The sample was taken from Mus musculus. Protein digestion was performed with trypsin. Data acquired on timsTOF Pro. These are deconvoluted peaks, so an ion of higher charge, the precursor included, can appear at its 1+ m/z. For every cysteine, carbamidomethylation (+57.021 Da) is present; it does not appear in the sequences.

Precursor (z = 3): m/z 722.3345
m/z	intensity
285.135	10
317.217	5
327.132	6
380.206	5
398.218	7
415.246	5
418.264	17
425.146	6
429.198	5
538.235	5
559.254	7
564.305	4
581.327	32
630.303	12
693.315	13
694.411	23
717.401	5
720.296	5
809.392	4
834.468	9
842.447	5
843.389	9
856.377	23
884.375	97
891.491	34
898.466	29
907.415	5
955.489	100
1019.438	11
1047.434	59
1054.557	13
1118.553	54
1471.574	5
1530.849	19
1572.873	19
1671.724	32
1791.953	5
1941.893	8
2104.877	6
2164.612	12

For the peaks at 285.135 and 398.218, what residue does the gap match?
Delta = 113.083; match: leucine or isoleucine (L/I) (residue mass 113.084).

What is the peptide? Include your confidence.
1. HFLCYYYYGGM[+15.9949]IYTGLK (high, 99%)

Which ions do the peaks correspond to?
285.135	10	b2
317.217	5	y3
327.132	6	internal YY
380.206	5	b3-H2O
398.218	7	b3
415.246	5	n/a
418.264	17	y4
425.146	6	internal YGGM[+15.9949]
429.198	5	n/a
538.235	5	n/a
559.254	7	n/a
564.305	4	y5-NH3
581.327	32	y5
630.303	12	n/a
693.315	13	n/a
694.411	23	y6
717.401	5	n/a
720.296	5	n/a
809.392	4	n/a
834.468	9	y8-CH4SO
842.447	5	n/a
843.389	9	n/a
856.377	23	a6
884.375	97	b6
891.491	34	y9-CH4SO
898.466	29	y8
907.415	5	n/a
955.489	100	y9
1019.438	11	a7
1047.434	59	b7
1054.557	13	y10-CH4SO
1118.553	54	y10
1471.574	5	b11
1530.849	19	n/a
1572.873	19	n/a
1671.724	32	n/a
1791.953	5	n/a
1941.893	8	n/a
2104.877	6	n/a
2164.612	12	n/a

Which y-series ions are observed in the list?
y3, y4, y5, y6, y8, y9 and y10.